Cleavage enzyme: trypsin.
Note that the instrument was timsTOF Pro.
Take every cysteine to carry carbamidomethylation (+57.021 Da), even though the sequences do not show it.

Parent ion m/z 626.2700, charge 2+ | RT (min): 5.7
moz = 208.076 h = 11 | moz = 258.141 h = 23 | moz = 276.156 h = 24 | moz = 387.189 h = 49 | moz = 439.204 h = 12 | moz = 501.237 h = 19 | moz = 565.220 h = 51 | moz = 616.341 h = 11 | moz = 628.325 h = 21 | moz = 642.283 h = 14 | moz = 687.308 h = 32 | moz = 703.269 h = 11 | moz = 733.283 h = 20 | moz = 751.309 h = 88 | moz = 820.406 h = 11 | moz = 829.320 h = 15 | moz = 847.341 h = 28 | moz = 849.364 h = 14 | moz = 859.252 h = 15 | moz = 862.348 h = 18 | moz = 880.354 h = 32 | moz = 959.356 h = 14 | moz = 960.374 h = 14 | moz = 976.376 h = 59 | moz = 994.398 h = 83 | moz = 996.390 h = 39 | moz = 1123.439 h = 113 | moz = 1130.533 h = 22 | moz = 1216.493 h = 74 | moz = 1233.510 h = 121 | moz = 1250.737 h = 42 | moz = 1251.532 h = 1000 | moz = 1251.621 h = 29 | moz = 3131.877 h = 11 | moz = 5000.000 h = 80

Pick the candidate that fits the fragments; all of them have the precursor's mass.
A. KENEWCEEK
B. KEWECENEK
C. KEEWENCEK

Answer: A
Matched b and y ions stand at 11 for A, 7 for B and 6 for C.

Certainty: secure
Fragment assignments: 276.16 is y2, 565.22 is y4, 751.31 is y5, 880.35 is y6, 994.40 is y7, 1123.44 is y8, 258.14 is b2, 501.24 is b4, 687.31 is b5, 847.34 is b6, 976.38 is b7, 387.19 is y3-H2O, 862.35 is y6-H2O, 829.32 is b6-H2O, 959.36 is b7-NH3, 1251.53 is prec